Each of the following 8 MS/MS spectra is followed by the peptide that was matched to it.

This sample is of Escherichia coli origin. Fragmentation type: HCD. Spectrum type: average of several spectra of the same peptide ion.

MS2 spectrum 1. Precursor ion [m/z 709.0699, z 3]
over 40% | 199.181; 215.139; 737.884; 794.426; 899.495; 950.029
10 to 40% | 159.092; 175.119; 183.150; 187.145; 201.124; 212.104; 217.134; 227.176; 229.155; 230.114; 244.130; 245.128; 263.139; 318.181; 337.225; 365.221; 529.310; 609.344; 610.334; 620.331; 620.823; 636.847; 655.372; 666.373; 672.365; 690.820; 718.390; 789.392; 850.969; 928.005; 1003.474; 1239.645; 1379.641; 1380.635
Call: IITPIIMAGGSGSRLWPLSR, probability 90%
Matched peaks: [(175.119, "y1"), (636.847, "y12 2+"), (672.365, "y13 2+"), (737.884, "y14 2+"), (794.426, "y15 2+"), (850.969, "y16 2+"), (899.495, "y17 2+"), (950.029, "y18 2+"), (227.176, "b2"), (245.128, "y2-NH3"), (199.181, "a2"), (187.145, "internal-IT-CO"), (201.124, "internal-LS"), (215.139, "internal-IT"), (159.092, "imm W")]

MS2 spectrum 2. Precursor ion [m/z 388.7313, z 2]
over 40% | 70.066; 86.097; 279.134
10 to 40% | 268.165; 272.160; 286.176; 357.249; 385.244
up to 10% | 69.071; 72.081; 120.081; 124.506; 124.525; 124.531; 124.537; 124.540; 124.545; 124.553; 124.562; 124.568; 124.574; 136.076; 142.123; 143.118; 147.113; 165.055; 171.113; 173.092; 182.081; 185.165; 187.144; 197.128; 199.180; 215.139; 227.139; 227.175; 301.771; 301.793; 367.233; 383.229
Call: ITAVIPY, probability 99%
Matched peaks: [(182.081, "y1"), (279.134, "y2"), (215.139, "b2"), (286.176, "b3"), (385.244, "b4"), (197.128, "b2-H2O"), (268.165, "b3-H2O"), (367.233, "b4-H2O"), (187.144, "a2"), (357.249, "a4"), (143.118, "internal-AV-CO"), (171.113, "internal-AV"), (173.092, "internal-TA"), (272.160, "internal-TAV"), (70.066, "imm P"), (72.081, "imm V"), (86.097, "imm L/I"), (136.076, "imm Y")]

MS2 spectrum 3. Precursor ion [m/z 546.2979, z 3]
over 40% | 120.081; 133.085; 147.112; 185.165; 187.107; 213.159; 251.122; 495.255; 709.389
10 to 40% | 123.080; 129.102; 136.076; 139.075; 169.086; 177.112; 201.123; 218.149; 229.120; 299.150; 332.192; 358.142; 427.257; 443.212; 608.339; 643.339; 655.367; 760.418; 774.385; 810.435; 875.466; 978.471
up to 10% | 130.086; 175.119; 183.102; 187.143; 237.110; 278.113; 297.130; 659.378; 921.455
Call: IVDVLDATTTLYNAK, probability 99%
Matched peaks: [(147.112, "y1"), (218.149, "y2"), (332.192, "y3"), (495.255, "y4"), (608.339, "y5"), (709.389, "y6"), (810.435, "y7"), (213.159, "b2"), (427.257, "b4"), (655.367, "b6"), (129.102, "y1-H2O"), (130.086, "y1-NH3"), (201.123, "y2-NH3"), (185.165, "a2"), (229.120, "internal-LD"), (278.113, "internal-YN"), (443.212, "internal-DVLD"), (136.076, "imm Y")]

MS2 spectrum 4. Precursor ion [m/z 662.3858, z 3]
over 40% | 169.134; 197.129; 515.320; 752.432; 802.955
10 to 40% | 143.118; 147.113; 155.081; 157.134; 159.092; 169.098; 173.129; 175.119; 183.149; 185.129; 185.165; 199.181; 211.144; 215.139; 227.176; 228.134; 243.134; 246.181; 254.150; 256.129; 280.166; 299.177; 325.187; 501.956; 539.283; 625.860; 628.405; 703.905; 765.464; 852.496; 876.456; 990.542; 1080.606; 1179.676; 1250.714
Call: IAPVTPGVAVDLSHIPTAVK, probability 99%
Matched peaks: [(147.113, "y1"), (246.181, "y2"), (515.320, "y5"), (628.405, "y6"), (765.464, "y7"), (852.496, "y8"), (1080.606, "y10"), (1179.676, "y11"), (1250.714, "y12"), (625.860, "y12 2+"), (703.905, "y14 2+"), (752.432, "y15 2+"), (802.955, "y16 2+"), (185.129, "b2"), (157.134, "a2"), (155.081, "internal-PG"), (169.098, "internal-AP"), (169.134, "internal-PV-CO"), (183.149, "internal-IP-CO"), (197.129, "internal-PV"), (211.144, "internal-IP"), (228.134, "internal-GVA"), (254.150, "internal-PGV"), (256.129, "internal-TPG"), (325.187, "internal-PGVA"), (539.283, "internal-PGVAVD")]

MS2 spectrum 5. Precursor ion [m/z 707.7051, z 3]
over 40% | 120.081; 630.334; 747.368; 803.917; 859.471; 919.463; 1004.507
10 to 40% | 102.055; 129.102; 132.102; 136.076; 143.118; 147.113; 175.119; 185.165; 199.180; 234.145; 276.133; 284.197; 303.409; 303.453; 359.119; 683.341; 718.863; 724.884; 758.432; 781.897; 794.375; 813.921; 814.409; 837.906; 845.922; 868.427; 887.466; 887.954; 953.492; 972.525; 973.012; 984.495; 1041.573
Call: IGIFQDLVDRVAGEM(ox)NLSK, probability 90%
Matched peaks: [(147.113, "y1"), (234.145, "y2"), (794.375, "y7"), (781.897, "y14 2+"), (845.922, "y15 2+"), (919.463, "y16 2+"), (1004.507, "y18 2+"), (284.197, "b3"), (887.954, "b16 2+"), (129.102, "y1-H2O"), (813.921, "y15-CH4SO 2+"), (887.466, "y16-CH4SO 2+"), (972.525, "y18-CH4SO 2+"), (984.495, "b9-NH3"), (143.118, "a2"), (102.055, "imm E"), (120.081, "imm F"), (814.409, "y15-CH4SO 2+ isotope"), (973.012, "y18-CH4SO 2+ isotope")]

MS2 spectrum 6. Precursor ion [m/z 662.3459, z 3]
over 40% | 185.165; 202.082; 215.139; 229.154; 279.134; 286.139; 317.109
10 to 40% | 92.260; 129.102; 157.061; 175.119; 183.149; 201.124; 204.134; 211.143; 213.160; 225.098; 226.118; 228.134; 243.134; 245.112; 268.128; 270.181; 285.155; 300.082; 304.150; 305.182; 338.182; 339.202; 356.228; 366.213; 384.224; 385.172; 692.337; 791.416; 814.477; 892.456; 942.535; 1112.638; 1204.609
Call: IGIHSRSNDLTVNC(cam)LTGK, probability 90%
Matched peaks: [(204.134, "y2"), (305.182, "y3"), (692.337, "y6"), (791.416, "y7"), (892.456, "y8"), (129.102, "y1-H2O"), (201.124, "y4-NH3 2+")]

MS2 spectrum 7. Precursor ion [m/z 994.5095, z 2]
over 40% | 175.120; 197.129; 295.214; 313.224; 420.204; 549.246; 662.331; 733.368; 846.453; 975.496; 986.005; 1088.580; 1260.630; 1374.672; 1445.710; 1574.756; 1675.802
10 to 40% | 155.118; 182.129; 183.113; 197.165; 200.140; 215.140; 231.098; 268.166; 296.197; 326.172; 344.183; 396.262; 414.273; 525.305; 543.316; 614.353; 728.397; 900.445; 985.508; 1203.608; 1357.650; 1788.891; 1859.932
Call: KALTEANGDIELAIENMR, probability 99%
Matched peaks: [(175.120, "y1"), (420.204, "y3"), (549.246, "y4"), (662.331, "y5"), (733.368, "y6"), (846.453, "y7"), (975.496, "y8"), (1088.580, "y9"), (1203.608, "y10"), (1260.630, "y11"), (1374.672, "y12"), (1445.710, "y13"), (1574.756, "y14"), (1675.802, "y15"), (1788.891, "y16"), (1859.932, "y17"), (200.140, "b2"), (313.224, "b3"), (414.273, "b4"), (543.316, "b5"), (614.353, "b6"), (728.397, "b7"), (900.445, "b9"), (1357.650, "y12-NH3"), (182.129, "b2-H2O"), (183.113, "b2-NH3"), (295.214, "b3-H2O"), (296.197, "b3-NH3"), (396.262, "b4-H2O"), (525.305, "b5-H2O"), (985.508, "p-H2O 2+"), (986.005, "p-NH3 2+"), (197.129, "internal-LT-H2O"), (215.140, "internal-LT"), (231.098, "internal-TE"), (326.172, "internal-LTE-H2O"), (344.183, "internal-LTE")]

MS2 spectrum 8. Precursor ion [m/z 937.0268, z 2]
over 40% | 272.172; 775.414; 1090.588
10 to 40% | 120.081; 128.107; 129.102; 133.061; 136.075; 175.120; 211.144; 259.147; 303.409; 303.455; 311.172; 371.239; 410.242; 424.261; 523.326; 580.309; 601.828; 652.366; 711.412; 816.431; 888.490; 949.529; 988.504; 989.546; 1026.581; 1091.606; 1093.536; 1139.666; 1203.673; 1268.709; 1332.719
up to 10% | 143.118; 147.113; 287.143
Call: IGLGTVELTTLPSLGM(ox)VR, probability 90%
Matched peaks: [(175.120, "y1"), (775.414, "y7"), (888.490, "y8"), (989.546, "y9"), (1090.588, "y10"), (1203.673, "y11"), (1332.719, "y12"), (711.412, "y7-CH4SO"), (1026.581, "y10-CH4SO"), (1139.666, "y11-CH4SO"), (1268.709, "y12-CH4SO"), (424.261, "b5-H2O"), (523.326, "b6-H2O"), (652.366, "b7-H2O"), (143.118, "a2"), (211.144, "internal-LP"), (1091.606, "y10 isotope")]